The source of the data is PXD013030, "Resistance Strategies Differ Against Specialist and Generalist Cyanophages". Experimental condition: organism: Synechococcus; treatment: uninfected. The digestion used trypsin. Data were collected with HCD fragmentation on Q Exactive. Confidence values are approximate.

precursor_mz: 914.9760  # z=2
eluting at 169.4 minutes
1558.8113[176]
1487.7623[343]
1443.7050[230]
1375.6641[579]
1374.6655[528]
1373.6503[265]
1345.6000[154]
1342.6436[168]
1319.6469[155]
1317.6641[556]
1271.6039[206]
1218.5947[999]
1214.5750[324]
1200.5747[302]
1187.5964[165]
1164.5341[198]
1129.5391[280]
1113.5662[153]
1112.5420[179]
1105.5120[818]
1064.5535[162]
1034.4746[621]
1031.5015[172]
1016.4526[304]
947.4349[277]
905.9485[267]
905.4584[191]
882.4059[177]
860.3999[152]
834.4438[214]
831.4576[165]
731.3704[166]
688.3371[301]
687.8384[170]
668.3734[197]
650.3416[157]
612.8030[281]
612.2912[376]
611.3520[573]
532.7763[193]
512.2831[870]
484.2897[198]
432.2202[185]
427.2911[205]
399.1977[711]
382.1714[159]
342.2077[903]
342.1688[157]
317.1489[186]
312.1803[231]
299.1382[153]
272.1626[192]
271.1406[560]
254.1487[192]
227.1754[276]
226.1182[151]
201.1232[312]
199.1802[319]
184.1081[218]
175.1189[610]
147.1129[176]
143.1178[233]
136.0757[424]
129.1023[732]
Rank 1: [Carbamidomethyl]-VNAGLVLASSELADEGAR [favoured]
Neutral mass: 1827.937 Da
Matched peaks:
m/z 129.10: a1
m/z 175.12: y1
m/z 254.15: internal LAS-H2O
m/z 271.14: b2
m/z 272.16: internal LAS
m/z 382.17: b4-NH3
m/z 399.20: b4
m/z 432.22: y4
m/z 484.29: a5
m/z 512.28: b5
m/z 611.35: b6
m/z 731.37: y7
m/z 947.43: y9
m/z 1016.45: y10-H2O
m/z 1034.47: y10
m/z 1105.51: y11
m/z 1200.57: y12-H2O
m/z 1218.59: y12
m/z 1317.66: y13
m/z 1487.76: y15
m/z 1558.81: y16